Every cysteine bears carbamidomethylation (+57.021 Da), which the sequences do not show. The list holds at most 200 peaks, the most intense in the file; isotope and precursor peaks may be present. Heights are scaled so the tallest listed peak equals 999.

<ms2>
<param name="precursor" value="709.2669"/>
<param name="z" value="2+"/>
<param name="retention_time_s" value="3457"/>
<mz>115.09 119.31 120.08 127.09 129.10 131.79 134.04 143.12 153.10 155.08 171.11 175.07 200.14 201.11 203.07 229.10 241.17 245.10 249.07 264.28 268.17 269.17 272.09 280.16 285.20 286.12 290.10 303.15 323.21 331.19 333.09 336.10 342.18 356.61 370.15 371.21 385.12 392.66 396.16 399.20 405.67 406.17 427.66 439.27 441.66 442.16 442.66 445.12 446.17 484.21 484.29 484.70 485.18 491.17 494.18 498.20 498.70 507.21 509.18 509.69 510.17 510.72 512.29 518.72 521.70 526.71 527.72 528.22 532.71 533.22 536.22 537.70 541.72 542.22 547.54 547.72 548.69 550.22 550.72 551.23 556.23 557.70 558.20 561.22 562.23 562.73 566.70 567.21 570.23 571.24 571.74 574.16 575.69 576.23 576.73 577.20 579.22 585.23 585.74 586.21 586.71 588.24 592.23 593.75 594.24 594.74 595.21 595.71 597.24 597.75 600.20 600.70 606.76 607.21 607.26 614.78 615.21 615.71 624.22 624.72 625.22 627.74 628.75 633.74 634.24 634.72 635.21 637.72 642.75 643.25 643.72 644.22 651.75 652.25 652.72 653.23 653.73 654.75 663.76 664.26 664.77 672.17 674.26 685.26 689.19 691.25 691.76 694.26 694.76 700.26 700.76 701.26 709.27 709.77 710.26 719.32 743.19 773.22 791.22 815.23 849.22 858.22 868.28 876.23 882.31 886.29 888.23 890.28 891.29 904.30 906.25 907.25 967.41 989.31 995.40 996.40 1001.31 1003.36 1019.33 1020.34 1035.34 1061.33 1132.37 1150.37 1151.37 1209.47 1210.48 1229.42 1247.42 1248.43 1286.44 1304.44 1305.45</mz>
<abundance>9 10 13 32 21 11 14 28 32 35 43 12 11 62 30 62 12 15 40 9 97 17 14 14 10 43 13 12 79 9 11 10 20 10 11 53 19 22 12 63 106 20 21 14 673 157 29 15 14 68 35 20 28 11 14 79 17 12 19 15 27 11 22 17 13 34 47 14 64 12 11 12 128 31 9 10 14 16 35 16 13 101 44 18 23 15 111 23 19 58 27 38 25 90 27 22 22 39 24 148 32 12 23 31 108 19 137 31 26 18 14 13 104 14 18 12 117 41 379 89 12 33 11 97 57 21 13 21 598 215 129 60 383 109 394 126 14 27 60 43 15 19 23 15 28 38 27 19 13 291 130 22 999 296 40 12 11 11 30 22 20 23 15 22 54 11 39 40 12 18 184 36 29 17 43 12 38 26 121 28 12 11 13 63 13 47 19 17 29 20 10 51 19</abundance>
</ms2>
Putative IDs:
1) LGPMIGCDLSSDD and a calcium ion in place of two protons (+37.947 Da), position not fixed by the fragments, probable
Precursor neutral mass: 1416.519 Da
Peak labels:
ion	m/z
precursor²⁺	709.27
precursor²⁺ 13C	709.77
precursor-H2O²⁺	700.26
y8	906.25
precursor-H2O²⁺ 13C	700.76
y9	1019.33
b3	268.17
b4	399.20
y10	1150.37
b8	882.31
a4	371.21
y12	1304.44
b9	995.40
b2	171.11
precursor²⁺ 13C2	710.26
y2	249.07
y8-H2O	888.23
y9-H2O	1001.31
y8 13C	907.25
a5	484.29
b2-H2O	153.10
a9	967.41
y11	1247.42
y6	689.19
a2	143.12
y9 13C	1020.34
b5	512.29
precursor-H2O²⁺ 13C2	701.26
y7	849.22
y11 13C	1248.43
y12 13C	1305.45
y11-H2O	1229.42
b3 13C	269.17
y1	134.04
y10 13C	1151.37
y10-H2O	1132.37
b9 13C	996.40
y5	536.22
y3	336.10
y12-H2O	1286.44

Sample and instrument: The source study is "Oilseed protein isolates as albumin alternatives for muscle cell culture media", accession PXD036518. Experimental condition: organism: Glycine max; material: soybean protein isolate; extract: alkaline extraction, acid precipitation, soluble at pH 7.2, ultrafiltration 3 kDa. Digestion: trypsin. Fragmentation by HCD; spectra measured on Orbitrap Exploris 480.